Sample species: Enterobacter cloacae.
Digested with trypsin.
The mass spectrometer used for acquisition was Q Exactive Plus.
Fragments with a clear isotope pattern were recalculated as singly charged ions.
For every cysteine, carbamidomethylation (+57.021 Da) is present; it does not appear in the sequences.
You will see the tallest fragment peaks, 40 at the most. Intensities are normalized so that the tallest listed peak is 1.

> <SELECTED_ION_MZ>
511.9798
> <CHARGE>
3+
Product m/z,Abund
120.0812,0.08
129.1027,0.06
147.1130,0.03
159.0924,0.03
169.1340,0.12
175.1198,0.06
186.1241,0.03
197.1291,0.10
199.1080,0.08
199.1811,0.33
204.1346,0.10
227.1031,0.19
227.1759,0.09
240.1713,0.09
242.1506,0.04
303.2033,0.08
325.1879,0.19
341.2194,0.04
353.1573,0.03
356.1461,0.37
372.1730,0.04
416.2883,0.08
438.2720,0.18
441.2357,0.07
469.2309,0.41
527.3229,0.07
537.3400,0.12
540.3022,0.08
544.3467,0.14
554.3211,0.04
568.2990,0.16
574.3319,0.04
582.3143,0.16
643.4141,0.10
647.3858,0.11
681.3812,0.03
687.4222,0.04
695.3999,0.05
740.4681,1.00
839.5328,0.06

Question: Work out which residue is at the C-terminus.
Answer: Lysine, K.

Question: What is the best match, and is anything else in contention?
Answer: LIPEELVPVQLVGK
Match confidence: 0.99

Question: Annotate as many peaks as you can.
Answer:
740.4681	y7
469.2309	internal IPEE
356.1461	internal PEE
199.1811	a2
325.1879	internal PVQ
227.1031	internal PE
438.2720	internal PVQL
568.2990	internal PEELV
582.3143	b5
544.3467	y5
169.1340	internal VP-CO
537.3400	internal PVQLV
643.4141	y6
197.1291	internal VP
204.1346	y2
227.1759	b2
303.2033	y3
199.1080	internal PE-CO
416.2883	y4
527.3229	y5-NH3
129.1027	y1-H2O
839.5328	y8
695.3999	b6
554.3211	a5
341.2194	internal VQL
242.1506	internal QL
147.1130	y1
186.1241	y2-H2O

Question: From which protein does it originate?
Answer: Catalase (DA103_10010, A0A2T4Y1M2), residues 355 to 368 (not unique: other genes encoding it, 8).

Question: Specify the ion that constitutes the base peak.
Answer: The signal at m/z 740.4681 is annotated y7: the last 7 residues (PVQLVGK), charge 1+.

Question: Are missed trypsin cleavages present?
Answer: Zero.